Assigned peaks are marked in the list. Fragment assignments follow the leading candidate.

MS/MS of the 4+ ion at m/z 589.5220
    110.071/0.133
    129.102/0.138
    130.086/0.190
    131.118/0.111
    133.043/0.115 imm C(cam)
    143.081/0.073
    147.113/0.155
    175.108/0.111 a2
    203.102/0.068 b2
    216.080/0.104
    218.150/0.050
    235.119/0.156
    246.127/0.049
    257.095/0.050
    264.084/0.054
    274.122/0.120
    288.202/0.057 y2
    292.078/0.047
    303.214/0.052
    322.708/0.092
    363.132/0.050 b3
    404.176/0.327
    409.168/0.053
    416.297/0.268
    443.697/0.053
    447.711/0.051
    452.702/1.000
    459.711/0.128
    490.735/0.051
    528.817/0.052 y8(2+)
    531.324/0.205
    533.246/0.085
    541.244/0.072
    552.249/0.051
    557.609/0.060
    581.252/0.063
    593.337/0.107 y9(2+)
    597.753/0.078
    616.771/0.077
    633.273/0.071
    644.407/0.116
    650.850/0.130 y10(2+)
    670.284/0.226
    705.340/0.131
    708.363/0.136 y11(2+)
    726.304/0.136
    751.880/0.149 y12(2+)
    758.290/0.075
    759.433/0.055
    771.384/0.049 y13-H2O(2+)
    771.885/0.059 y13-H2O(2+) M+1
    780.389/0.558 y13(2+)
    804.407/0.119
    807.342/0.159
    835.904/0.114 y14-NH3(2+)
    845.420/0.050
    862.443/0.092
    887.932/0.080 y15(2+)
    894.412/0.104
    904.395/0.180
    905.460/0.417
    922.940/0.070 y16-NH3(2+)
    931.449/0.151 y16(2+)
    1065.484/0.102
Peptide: TTC[Carbamidomethyl]MSSQGSDDEQIKRENIR
Probability: 0.99
PTMs: carbamidomethylation on C3
Calculated monoisotopic mass: 2354.0591 Da
Bonds covered: 11 of 19
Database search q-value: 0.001
Taxon: Homo sapiens
Residues whose order the peaks leave open: S6-Q7, Q13-N18, I19-R20

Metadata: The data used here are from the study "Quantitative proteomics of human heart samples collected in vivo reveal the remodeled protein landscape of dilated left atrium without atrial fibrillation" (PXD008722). Sample source (organism): Homo sapiens. Enzyme used for proteolysis: trypsin. Acquired on Q Exactive with HCD.